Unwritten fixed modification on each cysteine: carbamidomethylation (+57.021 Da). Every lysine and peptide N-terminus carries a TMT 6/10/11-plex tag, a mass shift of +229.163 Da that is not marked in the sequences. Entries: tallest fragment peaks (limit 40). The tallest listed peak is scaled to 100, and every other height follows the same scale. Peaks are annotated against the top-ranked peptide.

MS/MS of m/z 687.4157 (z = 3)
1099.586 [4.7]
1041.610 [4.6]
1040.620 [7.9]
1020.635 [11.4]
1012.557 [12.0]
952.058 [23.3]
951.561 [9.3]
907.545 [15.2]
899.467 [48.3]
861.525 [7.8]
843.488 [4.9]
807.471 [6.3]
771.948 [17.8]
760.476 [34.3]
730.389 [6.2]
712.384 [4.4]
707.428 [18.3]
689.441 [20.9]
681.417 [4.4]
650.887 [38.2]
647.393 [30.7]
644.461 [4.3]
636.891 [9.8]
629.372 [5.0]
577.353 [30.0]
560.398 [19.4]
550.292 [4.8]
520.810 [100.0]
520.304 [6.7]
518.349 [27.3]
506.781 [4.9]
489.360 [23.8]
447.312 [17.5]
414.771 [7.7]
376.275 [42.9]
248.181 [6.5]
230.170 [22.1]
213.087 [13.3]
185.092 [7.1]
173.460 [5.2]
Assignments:
  185.092 int. PS
  213.087 int. PD
  230.170 tag ion
  376.275 y1
  414.771 b4 2+
  447.312 y2
  518.349 y3
  520.810 b6 2+
  577.353 b7 2+
  647.393 y4
  650.887 b8 2+
  681.417 precursor-H2O 3+
  707.428 b9 2+
  760.476 y5
  771.948 b10 2+
  807.471 b11 2+
  907.545 y6
  1020.635 y7
  1040.620 b6
Leading candidate: GKPSPDIFLEAAK
Est. probability: 0.99
Modifications: only the fixed ones; Calculated mass: 2059.2286 Da; Precursor mass error: -1.6 ppm; Intensity explained: 66%; Cleavages seen: 8 of 12; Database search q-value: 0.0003

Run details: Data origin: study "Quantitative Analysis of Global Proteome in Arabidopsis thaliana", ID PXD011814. Taxon: Arabidopsis thaliana. Sample details: material: seedling. Proteins were proteolysed with trypsin. Instrument = Q Exactive; fragmentation = HCD.